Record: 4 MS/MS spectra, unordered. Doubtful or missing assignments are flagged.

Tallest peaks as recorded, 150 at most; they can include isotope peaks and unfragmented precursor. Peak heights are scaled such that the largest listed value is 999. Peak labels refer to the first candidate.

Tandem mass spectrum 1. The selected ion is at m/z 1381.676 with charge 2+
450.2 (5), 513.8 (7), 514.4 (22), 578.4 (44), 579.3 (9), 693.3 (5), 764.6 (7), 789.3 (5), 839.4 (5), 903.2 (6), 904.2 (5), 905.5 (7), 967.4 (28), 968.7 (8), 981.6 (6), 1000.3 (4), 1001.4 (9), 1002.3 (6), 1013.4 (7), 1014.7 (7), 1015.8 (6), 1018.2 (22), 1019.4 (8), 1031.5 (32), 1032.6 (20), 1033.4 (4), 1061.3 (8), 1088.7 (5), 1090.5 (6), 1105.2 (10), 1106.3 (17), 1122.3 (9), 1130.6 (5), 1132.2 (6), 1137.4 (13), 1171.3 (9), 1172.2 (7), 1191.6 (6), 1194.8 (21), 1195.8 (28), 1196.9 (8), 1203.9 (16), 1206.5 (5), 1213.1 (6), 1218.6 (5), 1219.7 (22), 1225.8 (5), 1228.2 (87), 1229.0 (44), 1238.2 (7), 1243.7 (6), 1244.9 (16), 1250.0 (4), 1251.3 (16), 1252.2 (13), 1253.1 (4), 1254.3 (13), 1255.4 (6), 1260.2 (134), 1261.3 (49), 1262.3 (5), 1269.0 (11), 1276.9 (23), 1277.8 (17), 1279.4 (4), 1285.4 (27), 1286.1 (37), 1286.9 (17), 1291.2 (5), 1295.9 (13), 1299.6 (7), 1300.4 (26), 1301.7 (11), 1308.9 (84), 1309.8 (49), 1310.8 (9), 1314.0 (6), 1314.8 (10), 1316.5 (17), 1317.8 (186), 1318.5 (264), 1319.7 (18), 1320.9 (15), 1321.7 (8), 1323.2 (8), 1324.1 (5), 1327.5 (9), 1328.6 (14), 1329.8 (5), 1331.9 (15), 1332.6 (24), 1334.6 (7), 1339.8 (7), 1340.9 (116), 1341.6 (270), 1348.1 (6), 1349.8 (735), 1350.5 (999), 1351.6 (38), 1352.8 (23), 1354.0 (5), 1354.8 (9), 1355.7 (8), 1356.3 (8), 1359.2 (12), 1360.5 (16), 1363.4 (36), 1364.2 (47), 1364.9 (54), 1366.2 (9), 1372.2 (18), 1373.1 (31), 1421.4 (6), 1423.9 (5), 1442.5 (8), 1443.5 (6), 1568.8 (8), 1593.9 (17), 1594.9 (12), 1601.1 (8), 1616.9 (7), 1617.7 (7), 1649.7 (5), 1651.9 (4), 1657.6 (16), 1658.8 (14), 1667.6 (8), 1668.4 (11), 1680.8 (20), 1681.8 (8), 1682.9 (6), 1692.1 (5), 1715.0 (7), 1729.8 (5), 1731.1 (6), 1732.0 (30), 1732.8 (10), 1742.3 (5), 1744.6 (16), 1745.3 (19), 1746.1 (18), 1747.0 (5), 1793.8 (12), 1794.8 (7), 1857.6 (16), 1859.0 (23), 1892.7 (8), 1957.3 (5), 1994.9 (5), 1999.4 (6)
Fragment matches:
y4+: 578.4
y9+: 1031.5
y11+: 1341.6
y23++: 1260.2
y24++: 1317.8
b12+: 1219.7
b16+: 1732.0
b24++ or y24-H2O++: 1308.9
y4+ isotope: 579.3
y9+ isotope: 1032.6
b16+ isotope: 1732.8
Call: KDLYANTVLSGGTTM(ox)YPGIADRM(ox)QK
Confidence in the match: uncertain
Not ruled out: KDLYANTVLSGGTTM(ox)YPGLADRM(ox)QK [uncertain]
These differ only by I and L, which have the same mass.

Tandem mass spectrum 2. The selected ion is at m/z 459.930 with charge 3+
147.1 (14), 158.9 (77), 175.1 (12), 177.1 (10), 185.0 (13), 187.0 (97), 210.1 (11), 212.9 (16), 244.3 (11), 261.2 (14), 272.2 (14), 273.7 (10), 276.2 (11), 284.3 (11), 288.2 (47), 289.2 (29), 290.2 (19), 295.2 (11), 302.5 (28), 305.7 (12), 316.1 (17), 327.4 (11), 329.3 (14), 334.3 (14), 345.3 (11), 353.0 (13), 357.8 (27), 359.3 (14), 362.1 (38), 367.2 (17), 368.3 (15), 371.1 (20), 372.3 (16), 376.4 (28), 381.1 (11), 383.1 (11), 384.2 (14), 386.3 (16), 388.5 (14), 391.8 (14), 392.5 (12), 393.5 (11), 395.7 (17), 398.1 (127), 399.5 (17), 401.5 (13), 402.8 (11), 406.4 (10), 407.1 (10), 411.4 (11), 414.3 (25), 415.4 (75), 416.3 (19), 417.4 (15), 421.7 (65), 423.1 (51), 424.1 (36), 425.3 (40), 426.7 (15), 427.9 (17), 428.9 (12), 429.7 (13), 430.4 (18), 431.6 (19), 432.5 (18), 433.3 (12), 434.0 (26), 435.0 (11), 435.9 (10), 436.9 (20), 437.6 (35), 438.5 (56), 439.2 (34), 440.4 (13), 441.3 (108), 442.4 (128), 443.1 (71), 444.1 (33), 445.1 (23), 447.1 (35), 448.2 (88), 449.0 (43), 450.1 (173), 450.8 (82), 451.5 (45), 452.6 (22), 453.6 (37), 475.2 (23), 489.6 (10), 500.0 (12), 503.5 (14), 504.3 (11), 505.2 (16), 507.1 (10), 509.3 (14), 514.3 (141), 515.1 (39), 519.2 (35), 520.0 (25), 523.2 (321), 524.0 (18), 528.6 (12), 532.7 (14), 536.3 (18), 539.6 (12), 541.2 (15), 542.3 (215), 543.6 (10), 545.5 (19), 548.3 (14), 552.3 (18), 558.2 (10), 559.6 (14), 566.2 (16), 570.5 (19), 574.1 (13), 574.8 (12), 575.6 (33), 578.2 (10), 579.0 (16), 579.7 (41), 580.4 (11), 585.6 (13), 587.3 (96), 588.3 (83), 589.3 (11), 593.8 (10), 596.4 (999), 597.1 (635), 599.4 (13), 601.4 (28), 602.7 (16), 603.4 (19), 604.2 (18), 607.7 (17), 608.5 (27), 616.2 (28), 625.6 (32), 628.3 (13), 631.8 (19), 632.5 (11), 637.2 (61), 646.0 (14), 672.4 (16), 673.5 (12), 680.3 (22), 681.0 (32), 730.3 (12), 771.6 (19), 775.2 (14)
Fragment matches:
y4+: 475.2
y9++: 523.2
y10++: 596.4
y10+++: 398.1
b2+: 187.0
y10-H2O++: 587.3
y8-H2O++ or y8-NH3++: 450.1
y9-NH3++ or y9-H2O++: 514.3
Call: DAFQALEKLSKK
Confidence in the match: secure
Intensity explained: 32%
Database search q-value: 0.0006
Species: Mus musculus

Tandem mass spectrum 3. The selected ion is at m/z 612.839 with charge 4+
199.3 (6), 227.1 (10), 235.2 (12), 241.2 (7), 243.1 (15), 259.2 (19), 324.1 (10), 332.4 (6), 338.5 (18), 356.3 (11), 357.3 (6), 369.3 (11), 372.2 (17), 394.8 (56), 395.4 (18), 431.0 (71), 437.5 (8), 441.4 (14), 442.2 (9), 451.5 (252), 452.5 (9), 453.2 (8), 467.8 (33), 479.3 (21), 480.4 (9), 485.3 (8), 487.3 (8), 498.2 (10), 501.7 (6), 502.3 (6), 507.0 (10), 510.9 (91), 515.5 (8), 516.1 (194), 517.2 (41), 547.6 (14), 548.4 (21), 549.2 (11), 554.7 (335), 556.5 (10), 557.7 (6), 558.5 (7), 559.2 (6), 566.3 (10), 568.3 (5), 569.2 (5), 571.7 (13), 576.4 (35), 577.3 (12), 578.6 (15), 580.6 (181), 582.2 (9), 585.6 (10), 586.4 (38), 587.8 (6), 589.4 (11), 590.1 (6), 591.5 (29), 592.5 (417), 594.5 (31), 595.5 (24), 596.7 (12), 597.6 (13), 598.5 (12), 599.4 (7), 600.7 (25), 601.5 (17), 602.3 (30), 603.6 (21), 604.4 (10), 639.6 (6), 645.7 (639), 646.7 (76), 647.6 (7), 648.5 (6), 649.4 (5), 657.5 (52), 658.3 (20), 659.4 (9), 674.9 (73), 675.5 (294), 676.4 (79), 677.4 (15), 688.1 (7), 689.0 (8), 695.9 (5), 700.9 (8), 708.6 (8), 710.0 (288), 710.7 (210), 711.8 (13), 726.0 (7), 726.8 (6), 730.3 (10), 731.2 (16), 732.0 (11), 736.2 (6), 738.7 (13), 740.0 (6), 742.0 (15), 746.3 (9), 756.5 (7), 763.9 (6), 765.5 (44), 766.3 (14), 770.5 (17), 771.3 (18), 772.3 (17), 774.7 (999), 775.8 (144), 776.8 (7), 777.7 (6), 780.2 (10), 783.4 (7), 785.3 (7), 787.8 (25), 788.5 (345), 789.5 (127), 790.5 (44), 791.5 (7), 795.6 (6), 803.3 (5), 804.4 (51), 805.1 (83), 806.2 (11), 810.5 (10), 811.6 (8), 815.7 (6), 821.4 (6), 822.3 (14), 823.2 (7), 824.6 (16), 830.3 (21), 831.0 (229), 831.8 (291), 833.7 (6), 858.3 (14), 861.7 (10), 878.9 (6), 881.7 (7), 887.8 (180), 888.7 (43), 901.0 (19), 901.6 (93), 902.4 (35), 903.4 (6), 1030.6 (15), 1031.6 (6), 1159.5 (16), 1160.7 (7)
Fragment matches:
y12++: 645.7
y13++: 710.0
y14++: 774.7
y15++: 831.0
y15+++: 554.7
y16++: 887.8
b4+: 479.3
b5+: 576.4
b6+: 675.5
b7+: 788.5
b7++: 394.8
b8+: 901.6
b8++: 451.5
b9++: 516.1
b10++: 580.6
y14-H2O+++: 510.9
b4+ isotope: 480.4
b5+ isotope: 577.3
b6+ isotope: 676.4
b7+ isotope: 789.5
b8+ isotope: 902.4
Call: HPDEPVLLEEPVVLALAEKHGR
Confidence in the match: secure
Intensity explained: 60%
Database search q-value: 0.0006
Species: Mus musculus

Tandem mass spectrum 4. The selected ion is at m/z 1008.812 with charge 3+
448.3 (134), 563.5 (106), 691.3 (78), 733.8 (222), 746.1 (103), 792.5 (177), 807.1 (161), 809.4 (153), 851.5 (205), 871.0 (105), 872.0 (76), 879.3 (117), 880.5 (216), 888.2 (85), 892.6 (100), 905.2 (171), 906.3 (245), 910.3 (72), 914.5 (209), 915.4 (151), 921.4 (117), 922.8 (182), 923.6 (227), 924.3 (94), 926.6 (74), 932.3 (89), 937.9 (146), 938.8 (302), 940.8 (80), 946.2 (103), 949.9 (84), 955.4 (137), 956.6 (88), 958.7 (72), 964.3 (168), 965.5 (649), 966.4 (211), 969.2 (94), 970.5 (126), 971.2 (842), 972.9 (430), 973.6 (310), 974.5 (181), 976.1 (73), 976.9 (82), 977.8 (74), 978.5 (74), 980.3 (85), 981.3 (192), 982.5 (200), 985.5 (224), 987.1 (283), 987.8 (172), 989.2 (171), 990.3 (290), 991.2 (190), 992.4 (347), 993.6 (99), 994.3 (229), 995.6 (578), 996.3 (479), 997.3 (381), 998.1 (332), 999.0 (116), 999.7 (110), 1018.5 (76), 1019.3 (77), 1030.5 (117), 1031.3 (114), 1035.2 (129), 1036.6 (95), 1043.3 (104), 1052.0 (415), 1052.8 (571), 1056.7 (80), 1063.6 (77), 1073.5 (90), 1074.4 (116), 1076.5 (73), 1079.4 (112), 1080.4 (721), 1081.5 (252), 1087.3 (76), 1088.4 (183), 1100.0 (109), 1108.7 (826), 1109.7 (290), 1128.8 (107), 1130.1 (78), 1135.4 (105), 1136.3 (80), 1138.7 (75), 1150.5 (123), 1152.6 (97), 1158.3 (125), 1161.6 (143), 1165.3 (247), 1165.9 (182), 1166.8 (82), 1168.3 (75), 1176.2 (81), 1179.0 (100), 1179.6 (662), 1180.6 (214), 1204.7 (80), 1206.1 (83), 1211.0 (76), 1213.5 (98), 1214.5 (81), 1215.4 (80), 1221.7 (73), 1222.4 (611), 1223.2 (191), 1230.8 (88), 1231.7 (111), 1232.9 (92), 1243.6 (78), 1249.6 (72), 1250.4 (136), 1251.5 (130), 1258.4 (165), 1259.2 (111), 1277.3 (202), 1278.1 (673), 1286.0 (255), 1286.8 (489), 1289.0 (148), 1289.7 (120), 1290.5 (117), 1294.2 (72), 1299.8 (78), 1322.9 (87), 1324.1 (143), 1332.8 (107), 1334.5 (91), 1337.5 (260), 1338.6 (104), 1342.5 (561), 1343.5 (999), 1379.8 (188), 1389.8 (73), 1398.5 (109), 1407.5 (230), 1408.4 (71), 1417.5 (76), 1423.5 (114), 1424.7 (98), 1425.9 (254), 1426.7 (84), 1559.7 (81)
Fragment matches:
y3+: 448.3
y4+: 563.5
y5+: 691.3
y6+: 851.5
y7+: 965.5
y8+: 1080.4
y9+: 1179.6
y10+: 1250.4
y11+: 1337.5
y13++: 807.1
y14++: 880.5
y15++: 937.9
y16++: 995.6
y17++: 1052.0
y18++: 1108.7
y19++: 1165.3
y20++: 1222.4
y22++: 1342.5
y23++: 1407.5
y23+++: 938.8
y24+++: 971.2
b7+: 809.4
b10+: 1150.5
b13+: 1559.7
b15++: 888.2
b16++: 923.6
b17++: 972.9
b18++: 1030.5
b21++: 1231.7
b23++: 1332.8
b24++: 1425.9
b9-NH3+: 1018.5
y7+ isotope: 966.4
y8+ isotope: 1081.5
y9+ isotope: 1180.6
y10+ isotope: 1251.5
y11+ isotope: 1338.6
Call: NPELQNLLLDDFFKSAVDNC(cam)QDSWR
Confidence in the match: secure
Intensity explained: 38%
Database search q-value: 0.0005
Species: Mus musculus

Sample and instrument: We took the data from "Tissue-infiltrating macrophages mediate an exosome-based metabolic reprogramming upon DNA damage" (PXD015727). The sample derives from Mus musculus. Digestion: trypsin. Instrument of acquisition: LTQ Orbitrap. Low-resolution MS/MS; allow 0.5 m/z on fragment masses.